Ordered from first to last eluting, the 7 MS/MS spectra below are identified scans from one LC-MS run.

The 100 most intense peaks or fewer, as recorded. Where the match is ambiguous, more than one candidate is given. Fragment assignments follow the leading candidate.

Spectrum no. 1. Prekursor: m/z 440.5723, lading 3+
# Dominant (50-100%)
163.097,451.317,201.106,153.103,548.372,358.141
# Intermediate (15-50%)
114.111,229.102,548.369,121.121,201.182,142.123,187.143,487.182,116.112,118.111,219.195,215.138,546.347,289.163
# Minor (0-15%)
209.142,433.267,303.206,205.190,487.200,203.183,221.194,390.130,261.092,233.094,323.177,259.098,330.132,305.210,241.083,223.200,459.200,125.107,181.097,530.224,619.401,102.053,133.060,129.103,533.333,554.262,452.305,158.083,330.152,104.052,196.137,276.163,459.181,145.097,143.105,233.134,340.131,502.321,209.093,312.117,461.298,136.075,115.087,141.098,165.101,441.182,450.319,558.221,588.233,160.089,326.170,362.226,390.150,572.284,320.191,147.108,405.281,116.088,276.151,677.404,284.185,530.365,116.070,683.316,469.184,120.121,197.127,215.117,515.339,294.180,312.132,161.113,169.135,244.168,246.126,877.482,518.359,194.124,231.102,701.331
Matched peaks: imm M 104.052, reporter ion 114.111, reporter ion 116.112, reporter ion 118.111, reporter ion 120.121, reporter ion 121.121, a2 233.094, b2 261.092, intact tag 305.210, a3 330.152, b3-H2O 340.131, b3 358.141, y1 451.317, b5 530.224, y2 548.372, y3 677.404
Best candidate: (+42.01)-MSPATLEPK(+304.21) (confidence 0.99)
Mods: acetylation on the N-terminus and an iTRAQ 8-plex tag on K9
Formula: C51[13C]7H98N13[15N]O18S
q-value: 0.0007
Species: Felis catus
Order not fixed by the main ion series: M1-S2, A4-T5

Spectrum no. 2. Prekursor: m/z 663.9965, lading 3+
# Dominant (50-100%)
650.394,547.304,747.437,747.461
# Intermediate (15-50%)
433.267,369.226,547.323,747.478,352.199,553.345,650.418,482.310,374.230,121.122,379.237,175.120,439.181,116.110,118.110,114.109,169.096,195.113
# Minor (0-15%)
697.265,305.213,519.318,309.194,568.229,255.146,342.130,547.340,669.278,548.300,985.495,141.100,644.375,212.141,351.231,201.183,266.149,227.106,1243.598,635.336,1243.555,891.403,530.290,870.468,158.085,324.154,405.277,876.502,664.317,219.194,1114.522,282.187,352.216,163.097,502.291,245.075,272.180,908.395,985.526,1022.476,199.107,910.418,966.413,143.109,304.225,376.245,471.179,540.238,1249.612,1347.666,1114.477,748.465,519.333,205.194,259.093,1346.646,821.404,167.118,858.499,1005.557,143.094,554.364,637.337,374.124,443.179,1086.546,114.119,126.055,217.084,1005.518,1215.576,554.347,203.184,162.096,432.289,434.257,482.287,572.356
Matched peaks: reporter ion 114.109, reporter ion 114.119, reporter ion 116.110, reporter ion 118.110, reporter ion 121.122, internal PP-CO 167.118, internal PA 169.096, y1 175.120, internal PP 195.113, y2-NH3 255.146, internal EE 259.093, internal PPA 266.149, intact tag 305.213, internal PPE 324.154, internal PED 342.130, y3-NH3 352.199, y3 369.226, internal EDE 374.124, y7(2+) 374.230, internal PPAL 379.237, a1 405.277, b1 433.267, internal PPED 439.181, y4 482.310, a2 519.318, b2-NH3 530.290, b2 547.323, y5 553.345, y5 13C 554.347, internal PPEDE 568.229, b3 644.375, y6 650.394, internal PPEDEE 697.265, y7 747.461, y7 13C 748.465, y8-H2O 858.499, b5 870.468, y8 876.502, b6 985.495, y9 1005.518, a7 1086.546, b7 1114.522, a8 1215.576, b8 1243.555, y11 1249.612, y12 1346.646
Best candidate: (+304.21)-QNPPEDEEPPALPPR (confidence 0.99)
Mods: an iTRAQ 8-plex tag on the N-terminus
Formula: C80[13C]7H136N23[15N]O29
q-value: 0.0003
Species: Felis catus
Order not fixed by the main ion series: none

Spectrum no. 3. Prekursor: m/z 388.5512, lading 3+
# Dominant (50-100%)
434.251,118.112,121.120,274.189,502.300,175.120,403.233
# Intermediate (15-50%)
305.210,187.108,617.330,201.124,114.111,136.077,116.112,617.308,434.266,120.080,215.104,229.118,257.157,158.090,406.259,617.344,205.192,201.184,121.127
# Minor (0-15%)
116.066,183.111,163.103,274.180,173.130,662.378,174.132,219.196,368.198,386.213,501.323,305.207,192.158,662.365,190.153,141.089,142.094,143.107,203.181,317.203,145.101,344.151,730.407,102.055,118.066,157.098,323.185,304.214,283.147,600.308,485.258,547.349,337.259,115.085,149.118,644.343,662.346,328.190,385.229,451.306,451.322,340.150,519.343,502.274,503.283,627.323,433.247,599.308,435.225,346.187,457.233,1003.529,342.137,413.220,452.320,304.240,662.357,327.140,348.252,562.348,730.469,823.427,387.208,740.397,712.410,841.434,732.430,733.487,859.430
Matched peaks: imm E 102.055, reporter ion 114.111, reporter ion 116.112, reporter ion 118.112, reporter ion 121.120, y1-NH3 158.090, y1 175.120, internal DV-CO 187.108, internal ID-CO 201.124, internal DV 215.104, internal ID 229.118, y2-NH3 257.157, y2 274.189, internal IDV 328.190, y3 403.233, a1 406.259, b1 434.251, internal IDVE 457.233, y4 502.300, a2 519.343, b2 547.349, y5-H2O 599.308, y5-NH3 600.308, y5 617.330, b3-H2O 644.343, b3 662.365, y6-H2O 712.410, y6 730.407
Best candidate: (+304.21)-EIDVEVR (confidence 0.99)
Mods: an iTRAQ 8-plex tag on the N-terminus
Formula: C43[13C]7H86N13[15N]O17
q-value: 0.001
Species: Felis catus
Order not fixed by the main ion series: none

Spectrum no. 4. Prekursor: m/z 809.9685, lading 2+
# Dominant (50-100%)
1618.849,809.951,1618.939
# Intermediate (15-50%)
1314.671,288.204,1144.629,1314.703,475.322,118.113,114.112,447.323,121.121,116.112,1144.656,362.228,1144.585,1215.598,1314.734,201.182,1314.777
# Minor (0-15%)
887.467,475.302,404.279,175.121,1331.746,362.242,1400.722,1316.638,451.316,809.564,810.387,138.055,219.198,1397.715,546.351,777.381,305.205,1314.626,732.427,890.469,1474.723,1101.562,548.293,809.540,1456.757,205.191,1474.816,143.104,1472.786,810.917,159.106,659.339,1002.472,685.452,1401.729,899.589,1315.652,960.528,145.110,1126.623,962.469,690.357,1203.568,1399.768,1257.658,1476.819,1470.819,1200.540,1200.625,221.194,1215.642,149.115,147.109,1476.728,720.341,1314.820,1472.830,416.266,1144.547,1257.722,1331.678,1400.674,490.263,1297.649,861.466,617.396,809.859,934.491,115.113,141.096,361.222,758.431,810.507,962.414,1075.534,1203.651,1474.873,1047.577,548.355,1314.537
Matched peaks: reporter ion 114.112, reporter ion 115.113, reporter ion 116.112, reporter ion 118.113, reporter ion 121.121, y1 175.121, y2 288.204, b1 362.228, a2 447.323, b2 475.322, y4 490.263, b4 685.452, y6 720.341, b6 899.589, y8 934.491, y9 1047.577, y10-H2O 1126.623, y10 1144.629, y11 1257.722, b10 1331.746, prec 1618.939
Best candidate: (+304.21)-GLPITITESDIR (confidence 0.99)
Mods: an iTRAQ 8-plex tag on the N-terminus
Formula: C64[13C]7H123N18[15N]O23
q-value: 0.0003
Species: Felis catus
Order not fixed by the main ion series: T5-I6, T7-E8, S9-D10

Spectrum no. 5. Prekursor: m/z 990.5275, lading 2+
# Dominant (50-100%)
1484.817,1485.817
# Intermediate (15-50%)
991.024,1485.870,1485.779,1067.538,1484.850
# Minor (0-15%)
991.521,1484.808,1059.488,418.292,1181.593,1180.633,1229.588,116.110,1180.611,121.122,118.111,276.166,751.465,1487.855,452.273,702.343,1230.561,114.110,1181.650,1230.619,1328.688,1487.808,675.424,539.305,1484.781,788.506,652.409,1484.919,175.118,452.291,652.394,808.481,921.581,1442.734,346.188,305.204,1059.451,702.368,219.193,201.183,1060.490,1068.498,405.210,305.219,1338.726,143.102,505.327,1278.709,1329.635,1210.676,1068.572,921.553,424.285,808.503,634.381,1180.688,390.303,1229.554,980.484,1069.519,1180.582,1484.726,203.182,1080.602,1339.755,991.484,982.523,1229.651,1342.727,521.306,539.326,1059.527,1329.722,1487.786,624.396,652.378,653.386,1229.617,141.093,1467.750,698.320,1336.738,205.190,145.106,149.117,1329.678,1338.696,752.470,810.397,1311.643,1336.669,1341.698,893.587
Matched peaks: reporter ion 114.110, reporter ion 116.110, reporter ion 118.111, reporter ion 121.122, y1 175.118, y3 346.188, a1 424.285, b1 452.273, b2-H2O 521.306, b2 539.305, a3 624.396, b3-H2O 634.381, b3 652.394, y6 702.343, b4 751.465, b4 13C 752.470, b5 808.481, b6 921.581, y10 1059.488, y10 13C 1060.490, y12 1229.588, b10 1278.709, y13-NH3 1311.643, b12-H2O 1487.808
Best candidate: (+304.21)-FSLVGIGGQDLNEGNR (confidence 0.99)
Mods: an iTRAQ 8-plex tag on the N-terminus
Formula: C78[13C]7H138N25[15N]O28
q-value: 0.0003
Species: Felis catus
Order not fixed by the main ion series: G7-D10, L11-E13, G14-N15

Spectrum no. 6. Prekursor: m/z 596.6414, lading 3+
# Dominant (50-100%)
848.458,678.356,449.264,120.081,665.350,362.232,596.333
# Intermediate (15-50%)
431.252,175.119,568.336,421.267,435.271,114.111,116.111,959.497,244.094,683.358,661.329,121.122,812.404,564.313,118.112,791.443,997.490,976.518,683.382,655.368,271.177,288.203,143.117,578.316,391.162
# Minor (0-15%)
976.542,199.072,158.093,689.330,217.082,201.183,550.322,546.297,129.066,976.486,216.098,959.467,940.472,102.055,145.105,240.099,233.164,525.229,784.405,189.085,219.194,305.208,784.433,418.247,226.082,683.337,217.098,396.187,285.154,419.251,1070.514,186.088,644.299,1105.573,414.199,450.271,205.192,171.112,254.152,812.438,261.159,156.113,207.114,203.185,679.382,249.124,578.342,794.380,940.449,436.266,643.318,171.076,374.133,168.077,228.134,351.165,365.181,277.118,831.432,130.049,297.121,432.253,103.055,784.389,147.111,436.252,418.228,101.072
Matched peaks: imm Q 101.072, imm E 102.055, reporter ion 114.111, reporter ion 116.111, reporter ion 118.112, reporter ion 121.122, internal GI-CO 143.117, y1-NH3 158.093, internal GI 171.112, y1 175.119, internal QG 186.088, internal SE-CO 189.085, internal SE-H2O 199.072, internal NE-CO 216.098, internal SE 217.082, internal NE-H2O 226.082, internal IN 228.134, internal FL-CO 233.164, internal NE 244.094, internal EF-CO 249.124, internal FL 261.159, y2-NH3 271.177, internal EF 277.118, internal GIN 285.154, y2 288.203, b1 362.232, internal NEF 391.162, internal GINE 414.199, y3-NH3 418.247, a2 421.267, b2-H2O 431.252, b2-H2O 13C 432.253, y3 435.271, b2 449.264, b2 13C 450.271, y4-H2O 546.297, y4 564.313, a3 568.336, b3-H2O 578.316, a4 655.368, y5-NH3 661.329, b4-H2O 665.350, y5 678.356, b4 683.358, y6 791.443, b5 812.404, y7-NH3 831.432, y7 848.458, b6 940.472, y8-NH3 959.497, y8 976.518, b7 997.490, y9 1105.573
Best candidate: (+304.21)-GSFSEQGINEFLR (confidence 0.99)
Mods: an iTRAQ 8-plex tag on the N-terminus
Formula: C72[13C]7H122N21[15N]O25
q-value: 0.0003
Species: Felis catus
Order not fixed by the main ion series: F3-S4

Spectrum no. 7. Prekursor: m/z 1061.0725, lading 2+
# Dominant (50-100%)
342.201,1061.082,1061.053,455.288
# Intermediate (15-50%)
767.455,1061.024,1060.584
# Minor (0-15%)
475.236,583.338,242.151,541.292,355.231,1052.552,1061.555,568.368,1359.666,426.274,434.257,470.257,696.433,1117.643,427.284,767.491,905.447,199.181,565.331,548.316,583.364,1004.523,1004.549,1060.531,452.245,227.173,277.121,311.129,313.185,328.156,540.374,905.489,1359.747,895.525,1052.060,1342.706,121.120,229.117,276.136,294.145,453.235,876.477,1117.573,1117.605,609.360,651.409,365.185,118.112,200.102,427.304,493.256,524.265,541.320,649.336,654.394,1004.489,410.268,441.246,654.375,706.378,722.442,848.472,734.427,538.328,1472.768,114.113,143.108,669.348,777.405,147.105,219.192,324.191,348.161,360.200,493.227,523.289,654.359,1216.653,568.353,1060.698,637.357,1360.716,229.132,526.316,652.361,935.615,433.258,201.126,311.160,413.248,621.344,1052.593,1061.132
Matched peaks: reporter ion 114.113, reporter ion 118.112, reporter ion 121.120, y3 360.200, b1 434.257, y10(2+) 453.235, a3 621.344, b3 649.336, y8 777.405, a5 848.472, b5 876.477, y10 905.447, b6 1004.523, prec-H2O(2+) 1052.060, prec-NH3(2+) 1052.552, b7 1117.605, y14-NH3 1342.706, y15 1472.768
Best candidate: (+304.21)-ENTLNQLVGAAFGAAGQR (confidence 0.90)
Mods: an iTRAQ 8-plex tag on the N-terminus
Formula: C84[13C]7H149N28[15N]O29
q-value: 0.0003
Species: Felis catus
Order not fixed by the main ion series: N2-T3, L4-N5, G9-A10, A11-A15, G16-R18

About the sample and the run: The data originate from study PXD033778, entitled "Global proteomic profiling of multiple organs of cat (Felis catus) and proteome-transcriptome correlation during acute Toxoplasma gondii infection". In terms of species, the sample is from Felis catus. Digested with trypsin. These spectra were measured on TripleTOF 5600.